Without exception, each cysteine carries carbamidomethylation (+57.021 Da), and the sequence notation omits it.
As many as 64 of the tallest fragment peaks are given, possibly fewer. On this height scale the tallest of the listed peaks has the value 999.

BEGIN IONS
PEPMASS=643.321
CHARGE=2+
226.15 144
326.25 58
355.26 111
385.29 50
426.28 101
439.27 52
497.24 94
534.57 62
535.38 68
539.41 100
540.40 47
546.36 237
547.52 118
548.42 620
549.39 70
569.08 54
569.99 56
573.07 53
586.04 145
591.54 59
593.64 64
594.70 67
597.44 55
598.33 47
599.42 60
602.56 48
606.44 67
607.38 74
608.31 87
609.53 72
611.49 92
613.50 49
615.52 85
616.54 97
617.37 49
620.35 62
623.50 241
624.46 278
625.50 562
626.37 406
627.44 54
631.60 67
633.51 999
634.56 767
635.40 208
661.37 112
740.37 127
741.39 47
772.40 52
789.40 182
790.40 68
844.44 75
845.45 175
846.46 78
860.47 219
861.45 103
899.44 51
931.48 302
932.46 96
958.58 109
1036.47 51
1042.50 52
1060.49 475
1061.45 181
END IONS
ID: PQEAAQDTGAGLK - 99%
Molecular formula: C53H88N16O21; Monoisotopic mass: 1284.6310 Da; Explained intensity: 38%; Cleavages seen: 6 of 12; Order not fixed by the main ion series: P1-Q2, T8-K13
Ion assignments:
546.36 → y6
661.37 → y7
789.40 → y8
860.47 → y9
931.48 → y10
1060.49 → y11
226.15 → b2
355.26 → b3
426.28 → b4
497.24 → b5
625.50 → b6
740.37 → b7
772.40 → y8-NH3
1042.50 → y11-H2O
586.04 → y12-H2O++
607.38 → b6-H2O
608.31 → b6-NH3
741.39 → b7 isotope
790.40 → y8 isotope
861.45 → y9 isotope
932.46 → y10 isotope
1061.45 → y11 isotope

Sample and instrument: Sampled organism(s): Magallana gigas. Experimental condition: material: gill mitochondria; extract: phosphoprotein-enriched mitochondrial proteins. The digest was prepared with trypsin. Fragment masses are of low resolution, good to about 0.5 m/z.